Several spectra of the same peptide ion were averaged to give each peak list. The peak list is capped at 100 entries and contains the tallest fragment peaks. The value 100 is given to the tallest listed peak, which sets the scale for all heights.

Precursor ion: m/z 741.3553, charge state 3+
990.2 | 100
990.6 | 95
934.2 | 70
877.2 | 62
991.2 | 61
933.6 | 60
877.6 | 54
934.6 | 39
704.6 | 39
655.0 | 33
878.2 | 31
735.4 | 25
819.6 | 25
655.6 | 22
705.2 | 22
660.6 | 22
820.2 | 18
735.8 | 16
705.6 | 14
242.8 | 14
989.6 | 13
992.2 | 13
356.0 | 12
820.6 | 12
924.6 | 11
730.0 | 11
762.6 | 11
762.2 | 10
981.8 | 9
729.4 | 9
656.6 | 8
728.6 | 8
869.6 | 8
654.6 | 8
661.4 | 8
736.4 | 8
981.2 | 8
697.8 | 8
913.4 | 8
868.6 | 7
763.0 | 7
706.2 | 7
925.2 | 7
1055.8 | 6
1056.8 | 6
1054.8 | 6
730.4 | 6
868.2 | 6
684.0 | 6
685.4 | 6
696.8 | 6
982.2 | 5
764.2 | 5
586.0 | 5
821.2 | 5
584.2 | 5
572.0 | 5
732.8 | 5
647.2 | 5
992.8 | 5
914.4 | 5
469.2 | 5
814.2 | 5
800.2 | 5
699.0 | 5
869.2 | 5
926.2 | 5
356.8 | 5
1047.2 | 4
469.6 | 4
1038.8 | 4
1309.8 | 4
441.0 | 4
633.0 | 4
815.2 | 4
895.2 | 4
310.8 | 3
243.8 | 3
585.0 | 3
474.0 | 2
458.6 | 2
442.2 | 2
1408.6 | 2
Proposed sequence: IEIIDDDVPSFHAHGYHEK (prob. 99%)
Mods: none; Explained intensity: 34%
Peaks accounted for:
1309.8  y11
655.6  y11²⁺
1408.6  y12
704.6  y12²⁺
762.6  y13²⁺
820.2  y14²⁺
877.2  y15²⁺
934.2  y16²⁺
990.2  y17²⁺
660.6  y17³⁺
356.0  b3
469.2  b4
584.2  b5
913.4  b8
735.4  p-H2O³⁺
914.4  b8 M+1

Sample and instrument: Sample from Danio rerio. The experiment used CID for fragmentation. Expect fragment mass errors of up to 0.5 m/z.